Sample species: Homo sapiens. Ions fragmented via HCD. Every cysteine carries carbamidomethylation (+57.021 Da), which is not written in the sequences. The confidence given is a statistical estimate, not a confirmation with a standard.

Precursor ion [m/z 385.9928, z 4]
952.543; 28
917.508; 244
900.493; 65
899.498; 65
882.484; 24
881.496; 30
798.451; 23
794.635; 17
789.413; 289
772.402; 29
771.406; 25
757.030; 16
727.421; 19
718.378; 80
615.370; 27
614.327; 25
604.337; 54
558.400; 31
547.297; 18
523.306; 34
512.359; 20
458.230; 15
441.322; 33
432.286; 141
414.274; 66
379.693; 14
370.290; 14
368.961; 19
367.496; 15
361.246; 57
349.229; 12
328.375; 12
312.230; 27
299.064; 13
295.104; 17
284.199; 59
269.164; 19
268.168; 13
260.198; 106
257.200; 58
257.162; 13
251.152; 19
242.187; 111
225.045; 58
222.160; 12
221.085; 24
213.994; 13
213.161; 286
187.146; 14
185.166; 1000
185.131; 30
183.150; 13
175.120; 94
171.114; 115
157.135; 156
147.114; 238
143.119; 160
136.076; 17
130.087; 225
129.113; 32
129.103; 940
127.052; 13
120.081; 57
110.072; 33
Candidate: VIVALKKANGDATLK, 0.99
Modifications: none; Elemental formula: C69H125N19O20; Intensity explained: 85%; Protein match: tRNA wybutosine-synthesizing protein 3 homolog (TYW3, Q6IPR3); Organism: Homo sapiens; Neutral mass: 1539.942 Da; Stretches of unproven order: V1-I2, A4-L5, G10-D11
Peaks accounted for: a2 = 185.166, y1-H2O = 129.103, y8 = 789.413, b2 = 213.161, y9 = 917.508, y1 = 147.114, y1-NH3 = 130.087, int(VA-CO) = 143.119, int(AL-CO) = 157.135, y4 = 432.286, int(VA) = 171.114, y2-H2O = 242.187, y2 = 260.198, y7 = 718.378, y4-H2O = 414.274, y9-H2O isotope = 900.493, y9-H2O = 899.498, int(IVA) = 284.199, int(KK) = 257.200, y3 = 361.246, y6 = 604.337, y10^2 = 523.306, int(ALKK) = 441.322, int(AL) = 185.131, b3 = 312.230, y12^2 = 615.370, y8-H2O = 771.406